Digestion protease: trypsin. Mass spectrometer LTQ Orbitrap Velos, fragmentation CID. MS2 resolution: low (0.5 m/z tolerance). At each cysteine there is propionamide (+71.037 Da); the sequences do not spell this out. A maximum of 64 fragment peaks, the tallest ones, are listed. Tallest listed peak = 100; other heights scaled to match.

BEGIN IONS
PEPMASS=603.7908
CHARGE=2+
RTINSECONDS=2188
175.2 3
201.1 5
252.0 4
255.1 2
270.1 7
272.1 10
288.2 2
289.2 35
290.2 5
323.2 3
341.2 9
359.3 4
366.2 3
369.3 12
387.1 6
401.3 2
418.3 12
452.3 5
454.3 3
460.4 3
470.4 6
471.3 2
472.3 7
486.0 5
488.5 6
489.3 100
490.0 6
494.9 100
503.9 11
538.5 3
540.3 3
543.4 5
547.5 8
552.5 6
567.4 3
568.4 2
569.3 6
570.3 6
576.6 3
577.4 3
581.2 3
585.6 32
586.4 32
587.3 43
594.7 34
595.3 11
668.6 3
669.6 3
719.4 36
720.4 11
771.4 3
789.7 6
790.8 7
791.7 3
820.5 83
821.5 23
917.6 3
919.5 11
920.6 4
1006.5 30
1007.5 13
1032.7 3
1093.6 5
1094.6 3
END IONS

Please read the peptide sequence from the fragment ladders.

Precursor m/z 603.7908, charge 2+, neutral mass 1205.567 Da.

Stepping through the y ions from the C-terminus, beginning from water plus a proton (19.018):
y1 175.2: +156.2 = R
y3 418.3: +243.1 = perhaps D + K/Q, or E + N, or G + W, or R + S (order unknown)
y5 719.4: +301.1 = perhaps D + W (order unknown)
y6 820.5: +101.1 = T
y7 919.5: +99.0 = V
y8 1006.5: +87.0 = S
y9 1093.6: +87.1 = S
Gap from the last y ion to MH+: 113.0 = L/I

The b ions, taken from the N-terminus, build up from a proton (1.007):
b? 288.2: +287.2 = perhaps C(+71.04) + L/I, or M + R, or T + W (order unknown)
b? 488.5: +200.3 = perhaps A + E, or L/I + S, or T + V (order unknown)
b? 917.6: +429.1 = an open gap
b? 1032.7: +115.1 = D
Gap from the last b ion to MH+ - H2O: 155.9 = R

From b 917.6, y 418.3 and the neutral mass: 128.3 = K/Q

The steps fix LSSVT[301.1 Da](K/Q)DR, where a mass stands for residues that they leave open. Any L could be I.

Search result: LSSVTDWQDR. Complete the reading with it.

301.1 Da is DW, whose residues add up to 301.106.
Calculated mass 1205.568 Da; observed 1205.567 Da.

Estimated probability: 99%
Matched peaks: 494.9: y8-H2O++ | 820.5: y6 | 587.3: y4-NH3 | 719.4: y5 | 594.7: precursor-H2O++ | 1006.5: y8 | 821.5: y6 iso1 | 1007.5: y8 iso1 | 369.3: b4-H2O | 418.3: y3 | 503.9: y8++ | 919.5: y7 | 720.4: y5 iso1 | 272.1: y2-H2O | 547.5: y9++ | 488.5: b5 | 470.4: b5-H2O | 1093.6: y9 | 920.6: y7 iso1 | 359.3: a4 | 1094.6: y9 iso1 | 771.4: b7-H2O | 917.6: b8 | 175.2: y1 | 1032.7: b9 | 288.2: b3 | 471.3: b5-H2O iso1 | 401.3: y3-NH3